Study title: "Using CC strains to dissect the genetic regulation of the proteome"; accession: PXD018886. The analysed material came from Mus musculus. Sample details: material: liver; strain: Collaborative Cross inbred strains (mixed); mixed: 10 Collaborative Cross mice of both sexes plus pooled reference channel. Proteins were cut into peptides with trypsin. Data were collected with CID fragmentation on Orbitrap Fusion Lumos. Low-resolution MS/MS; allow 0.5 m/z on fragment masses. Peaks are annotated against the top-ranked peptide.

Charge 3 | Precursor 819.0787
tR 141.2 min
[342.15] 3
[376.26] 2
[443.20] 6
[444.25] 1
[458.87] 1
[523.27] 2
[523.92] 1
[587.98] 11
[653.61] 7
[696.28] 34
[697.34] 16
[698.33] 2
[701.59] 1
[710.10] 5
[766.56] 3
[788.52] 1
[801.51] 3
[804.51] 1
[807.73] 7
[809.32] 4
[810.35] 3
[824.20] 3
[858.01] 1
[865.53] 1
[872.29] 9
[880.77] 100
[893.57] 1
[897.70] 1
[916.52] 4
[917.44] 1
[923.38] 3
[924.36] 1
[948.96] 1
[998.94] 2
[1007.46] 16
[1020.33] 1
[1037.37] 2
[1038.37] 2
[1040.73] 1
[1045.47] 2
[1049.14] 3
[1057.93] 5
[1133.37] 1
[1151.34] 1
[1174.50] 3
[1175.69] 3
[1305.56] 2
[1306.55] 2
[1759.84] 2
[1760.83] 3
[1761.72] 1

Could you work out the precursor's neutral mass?
Result 2454.214 Da; calc: (m/z − 1.00728) × 3.

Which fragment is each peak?
342.15: y3+ +SVH
443.20: y4+ +T
696.28: y7+ +PGV
809.32: y8+ +L
923.38: y9+ +N
1037.37: y10+ +N
916.52: b6+
1045.47: b7+ +E
523.27: b7++
1174.50: b8+ +E
587.98: b8++
1305.56: b9+ +M
710.10: b10++ +L
1759.84: b13+ +NNL
880.77: b13++
1007.46: b16++ +PGV
1057.93: b17++ +T
872.29: b13-NH3++
444.25: y4+ isotope
697.34: y7+ isotope
917.44: b6+ isotope
924.36: y9+ isotope
1306.55: b9+ isotope

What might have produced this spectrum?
{"[TMT6plex]-ETIEDVEEMLNNLPGVTSVH": 0.99}

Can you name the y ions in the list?
y3, y4, y7, y8, y9 and y10.